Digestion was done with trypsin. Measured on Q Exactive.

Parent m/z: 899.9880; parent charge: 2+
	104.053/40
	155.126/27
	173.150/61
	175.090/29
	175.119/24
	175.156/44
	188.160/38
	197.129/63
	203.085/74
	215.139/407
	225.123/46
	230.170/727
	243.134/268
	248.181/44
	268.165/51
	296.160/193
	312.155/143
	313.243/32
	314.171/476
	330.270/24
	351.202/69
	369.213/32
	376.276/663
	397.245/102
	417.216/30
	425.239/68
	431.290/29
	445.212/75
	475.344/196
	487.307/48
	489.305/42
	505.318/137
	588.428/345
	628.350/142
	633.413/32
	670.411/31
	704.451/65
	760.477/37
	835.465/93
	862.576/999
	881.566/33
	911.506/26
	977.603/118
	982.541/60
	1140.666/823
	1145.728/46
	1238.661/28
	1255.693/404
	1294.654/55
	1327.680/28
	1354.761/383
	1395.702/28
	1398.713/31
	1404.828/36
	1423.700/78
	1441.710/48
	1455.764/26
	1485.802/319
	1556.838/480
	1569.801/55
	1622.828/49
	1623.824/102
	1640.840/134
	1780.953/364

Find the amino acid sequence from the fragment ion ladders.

At charge 2+, a precursor m/z of 899.9880 gives a neutral mass of 1797.961 Da.

y series | from C-terminus | start H2O + H+ (19.018):
y1 376.276: +357.258 = K(+229.16)
y2 505.318: +129.042 = E
y3 862.576: +357.258 = K(+229.16)
y4 977.603: +115.027 = D
y5 1140.666: +163.063 = Y
y6 1255.693: +115.027 = D
y7 1354.761: +99.068 = V
y8 1485.802: +131.041 = M
y9 1556.838: +71.036 = A
Whole peptide (MH+) minus the last y ion: 242.13 = a gap consistent with E + L/I

The b series is read from the N-terminus and starts from a proton (1.007):
b2 243.134: +242.127 = a gap consistent with E + L/I
b3 314.171: +71.037 = A
b4 445.212: +131.041 = M
b(n) 1294.654: +849.442 = a gap (residues unknown)
b(n) 1423.700: +129.046 = E
Mass difference, last b ion to MH+ minus H2O: 357.26 = K(+229.16)

Combined: [242.127 Da]AMVDYDK[TMT6plex]EK[TMT6plex]. These steps give only the mass of each gap.

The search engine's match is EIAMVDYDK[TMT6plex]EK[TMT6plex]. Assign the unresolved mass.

EI accounts for the 242.127 gap (calc. 242.127).
Total: 1797.959 Da calculated, 1797.961 Da from the precursor.

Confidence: high
Peak identities: 104.053 immonium M; 175.090 int AM-CO; 203.085 int AM; 215.139 a2; 225.123 b2-H2O; 230.170 whole tag; 243.134 b2; 296.160 b3-H2O; 314.171 b3; 376.276 y1; 417.216 a4; 445.212 b4; 487.307 y2-H2O; 505.318 y2; 628.350 y6²⁺; 835.465 y10²⁺; 862.576 y3; 977.603 y4; 1140.666 y5; 1238.661 y6-NH3; 1255.693 y6; 1294.654 b9; 1354.761 y7; 1395.702 a10; 1423.700 b10; 1485.802 y8; 1556.838 y9